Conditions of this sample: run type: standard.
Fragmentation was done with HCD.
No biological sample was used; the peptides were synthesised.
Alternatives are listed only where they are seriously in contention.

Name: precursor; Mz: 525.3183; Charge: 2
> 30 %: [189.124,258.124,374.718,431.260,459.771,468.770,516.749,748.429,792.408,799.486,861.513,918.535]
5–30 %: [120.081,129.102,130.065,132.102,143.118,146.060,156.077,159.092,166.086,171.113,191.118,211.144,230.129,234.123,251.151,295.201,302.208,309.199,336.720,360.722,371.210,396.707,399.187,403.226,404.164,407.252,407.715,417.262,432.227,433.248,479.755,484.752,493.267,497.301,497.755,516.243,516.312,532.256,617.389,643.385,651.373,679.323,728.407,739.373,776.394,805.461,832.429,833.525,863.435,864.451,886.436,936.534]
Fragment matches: y1 132.102 | y2-H2O 171.113 | y2 189.124 | internal PI 211.144 | b2 251.151 | y3 302.208 | b5²⁺ 309.199 | b6²⁺ 374.718 | b3 407.252 | b7²⁺ 431.260 | y4 433.248 | b8²⁺ 459.771 | parent-H2O²⁺ 516.312 | b5 617.389 | y6 643.385 | b6 748.429 | y7 799.486 | b7 861.513 | b8 918.535
Suggested sequence: LHRPIMIGI
Estimated confidence: 99%
Formula: C48H84N14O10S
Calculated mass: 1048.6216 Da
Explained intensity: 51%
Residues whose order the peaks leave open: L1-H2, P4-I5